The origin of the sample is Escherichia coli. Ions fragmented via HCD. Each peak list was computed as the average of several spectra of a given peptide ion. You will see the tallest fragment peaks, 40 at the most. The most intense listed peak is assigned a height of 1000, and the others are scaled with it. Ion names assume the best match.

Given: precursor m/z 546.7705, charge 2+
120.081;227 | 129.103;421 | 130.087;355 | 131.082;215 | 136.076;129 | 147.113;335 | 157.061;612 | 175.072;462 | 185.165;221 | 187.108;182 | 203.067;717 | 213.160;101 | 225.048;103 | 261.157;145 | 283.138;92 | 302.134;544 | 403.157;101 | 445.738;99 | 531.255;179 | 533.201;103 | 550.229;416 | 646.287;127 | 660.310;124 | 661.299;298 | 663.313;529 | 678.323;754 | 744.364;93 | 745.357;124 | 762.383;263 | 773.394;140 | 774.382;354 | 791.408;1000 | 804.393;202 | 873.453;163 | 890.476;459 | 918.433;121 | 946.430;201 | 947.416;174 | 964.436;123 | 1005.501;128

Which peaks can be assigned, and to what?
| m/z | ion |
|---|---|
| 283.138 | y2 |
| 531.255 | y4 |
| 678.323 | y5 |
| 791.408 | y6 |
| 890.476 | y7 |
| 445.738 | y7 2+ |
| 1005.501 | y8 |
| 203.067 | b2 |
| 302.134 | b3 |
| 660.310 | y5-H2O |
| 661.299 | y5-NH3 |
| 773.394 | y6-H2O |
| 774.382 | y6-NH3 |
| 873.453 | y7-NH3 |
| 175.072 | a2 |
| 185.165 | internal VL-CO |
| 213.160 | internal VL |
| 261.157 | internal LF |
| 120.081 | immonium F |

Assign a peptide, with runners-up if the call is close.
SDVLFTFNK + a sodium ion in place of a proton (+21.982 Da) (site open)
Chance of being right: 99%

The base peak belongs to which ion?
The peak at m/z 791.408 is y6: the last 6 residues (LFTFNK), charge 1+.

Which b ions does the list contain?
b2 and b3.

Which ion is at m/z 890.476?
Ion: y7. m/z: 890.476. Corresponds to the last 7 residues (VLFTFNK), charge 1+.